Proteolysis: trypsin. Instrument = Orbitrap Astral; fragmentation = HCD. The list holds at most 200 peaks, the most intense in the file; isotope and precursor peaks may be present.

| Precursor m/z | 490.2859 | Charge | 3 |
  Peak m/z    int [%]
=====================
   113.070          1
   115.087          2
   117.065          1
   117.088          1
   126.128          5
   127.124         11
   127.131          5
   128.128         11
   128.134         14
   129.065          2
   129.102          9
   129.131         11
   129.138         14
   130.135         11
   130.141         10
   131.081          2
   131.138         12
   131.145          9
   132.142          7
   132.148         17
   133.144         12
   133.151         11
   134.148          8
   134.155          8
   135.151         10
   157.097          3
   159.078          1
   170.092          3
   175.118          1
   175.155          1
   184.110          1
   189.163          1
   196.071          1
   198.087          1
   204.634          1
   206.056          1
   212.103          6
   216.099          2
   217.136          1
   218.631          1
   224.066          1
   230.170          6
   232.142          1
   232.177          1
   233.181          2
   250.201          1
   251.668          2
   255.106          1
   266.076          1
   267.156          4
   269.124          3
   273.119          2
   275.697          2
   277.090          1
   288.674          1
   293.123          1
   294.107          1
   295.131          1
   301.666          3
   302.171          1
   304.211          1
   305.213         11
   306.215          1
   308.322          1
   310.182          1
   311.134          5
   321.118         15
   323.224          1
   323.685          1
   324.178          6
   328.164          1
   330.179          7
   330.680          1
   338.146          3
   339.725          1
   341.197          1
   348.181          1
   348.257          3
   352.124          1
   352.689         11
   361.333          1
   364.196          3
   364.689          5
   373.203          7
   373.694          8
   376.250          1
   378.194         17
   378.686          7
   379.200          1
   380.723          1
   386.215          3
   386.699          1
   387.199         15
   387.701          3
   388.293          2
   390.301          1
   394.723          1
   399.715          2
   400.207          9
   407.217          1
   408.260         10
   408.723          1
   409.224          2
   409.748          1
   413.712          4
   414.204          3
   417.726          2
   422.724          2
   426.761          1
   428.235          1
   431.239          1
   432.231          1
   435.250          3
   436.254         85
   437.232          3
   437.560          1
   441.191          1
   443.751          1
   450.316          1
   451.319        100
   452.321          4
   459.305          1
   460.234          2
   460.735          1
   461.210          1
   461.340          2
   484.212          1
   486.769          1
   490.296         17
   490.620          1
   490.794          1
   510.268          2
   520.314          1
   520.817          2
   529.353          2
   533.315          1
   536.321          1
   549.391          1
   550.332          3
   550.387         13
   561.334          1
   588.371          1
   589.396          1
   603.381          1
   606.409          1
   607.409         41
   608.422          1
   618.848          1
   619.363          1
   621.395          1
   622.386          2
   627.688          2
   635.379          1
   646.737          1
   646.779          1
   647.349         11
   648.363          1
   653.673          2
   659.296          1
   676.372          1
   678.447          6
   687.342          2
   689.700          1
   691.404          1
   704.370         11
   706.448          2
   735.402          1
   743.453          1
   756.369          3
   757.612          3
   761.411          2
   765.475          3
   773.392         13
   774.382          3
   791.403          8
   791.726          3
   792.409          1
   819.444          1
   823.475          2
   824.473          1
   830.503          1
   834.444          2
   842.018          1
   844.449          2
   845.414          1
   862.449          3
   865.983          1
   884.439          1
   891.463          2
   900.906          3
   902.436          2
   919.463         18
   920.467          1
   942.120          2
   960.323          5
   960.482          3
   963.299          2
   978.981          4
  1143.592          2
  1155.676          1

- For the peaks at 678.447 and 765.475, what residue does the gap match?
  The gap equals 87.028 and corresponds to serine (S), which has a residue mass of 87.032.

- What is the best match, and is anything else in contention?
  (tmtpro)-MPNGSAGVK(tmtpro), high

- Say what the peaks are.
  126.128 = reporter, 127.124 = reporter, 127.131 = reporter, 128.128 = reporter, 128.134 = reporter, 129.065 = internal AG, 129.102 = internal GV-28, 129.131 = reporter, 129.138 = reporter, 130.135 = reporter, 130.141 = reporter, 131.081 = internal SA-28, 131.138 = reporter, 131.145 = reporter, 132.142 = reporter, 132.148 = reporter, 133.144 = reporter, 133.151 = reporter, 134.148 = reporter, 134.155 = reporter, 135.151 = reporter, 157.097 = internal GV, 159.078 = internal SA, 184.110 = internal PN-28, 198.087 = internal GSA-18, 212.103 = internal PN, 216.099 = internal GSA, 269.124 = internal PNG, 273.119 = internal GSAG, 275.697 = y2^2, 304.211 = y3^2, 305.213 = intact tag, 306.215 = intact tag 13C, 339.725 = y4^2, 408.260 = a1, 436.254 = b1, 451.319 = y1, 452.321 = y1 13C, 484.212 = internal PNGSAG, 550.387 = y2, 589.396 = y3-18, 607.409 = y3, 647.349 = b3, 676.372 = a4, 678.447 = y4, 687.342 = b4-17, 704.370 = b4, 765.475 = y5, 773.392 = b5-18, 774.382 = b5-17, 791.403 = b5, 792.409 = b5 13C, 845.414 = b6-17, 891.463 = a7, 902.436 = b7-17, 919.463 = b7, 920.467 = b7 13C

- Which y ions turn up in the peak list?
  y1, y2, y3, y4 and y5.

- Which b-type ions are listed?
  b1, b3, b4, b5 and b7.

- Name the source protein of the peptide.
  Heat shock 70 kDa protein 4L (HSPA4L, O95757), residues 94 to 102.

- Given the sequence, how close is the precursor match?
  The calculated m/z comes out at 490.2861, for an error of -0.4 ppm.